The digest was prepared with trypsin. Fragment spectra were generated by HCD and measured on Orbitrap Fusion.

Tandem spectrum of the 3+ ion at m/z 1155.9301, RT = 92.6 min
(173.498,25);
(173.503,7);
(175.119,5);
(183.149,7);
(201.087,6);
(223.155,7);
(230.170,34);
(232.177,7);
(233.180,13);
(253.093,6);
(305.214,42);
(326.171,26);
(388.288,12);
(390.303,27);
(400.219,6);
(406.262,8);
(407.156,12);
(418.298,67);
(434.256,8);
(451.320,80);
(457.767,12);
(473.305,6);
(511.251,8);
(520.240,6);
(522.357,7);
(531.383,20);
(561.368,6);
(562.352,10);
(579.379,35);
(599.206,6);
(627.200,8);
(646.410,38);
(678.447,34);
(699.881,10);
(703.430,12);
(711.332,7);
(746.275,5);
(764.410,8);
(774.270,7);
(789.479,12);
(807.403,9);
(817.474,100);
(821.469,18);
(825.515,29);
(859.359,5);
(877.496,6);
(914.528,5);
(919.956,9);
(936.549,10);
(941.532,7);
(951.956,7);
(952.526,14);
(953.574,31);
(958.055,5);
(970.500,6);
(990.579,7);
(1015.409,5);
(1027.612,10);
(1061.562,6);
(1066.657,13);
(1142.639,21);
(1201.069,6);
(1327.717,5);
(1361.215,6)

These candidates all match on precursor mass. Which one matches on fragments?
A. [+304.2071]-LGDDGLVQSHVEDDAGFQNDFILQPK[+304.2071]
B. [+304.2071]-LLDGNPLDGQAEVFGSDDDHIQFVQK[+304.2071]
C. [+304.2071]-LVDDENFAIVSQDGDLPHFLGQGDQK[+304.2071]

Option B. b and y ions matched in the spectrum: 2 for A, 15 for B and 3 for C.

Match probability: 0.99
Fragment ions: 201.087 (internal-AE) | 253.093 (internal-DH) | 305.214 (cleaved tag) | 326.171 (internal-PLD) | 390.303 (a1) | 407.156 (internal-FGSD) | 418.298 (b1) | 451.320 (y1) | 511.251 (internal-PLDGQ) | 531.383 (b2) | 561.368 (y2-H2O) | 562.352 (y2-NH3) | 579.379 (y2) | 646.410 (b3) | 678.447 (y3) | 703.430 (b4) | 789.479 (a5) | 817.474 (b5) | 825.515 (y4) | 914.528 (b6) | 936.549 (y5-NH3) | 953.574 (y5) | 1027.612 (b7) | 1066.657 (y6) | 1142.639 (b8) | 1327.717 (b10)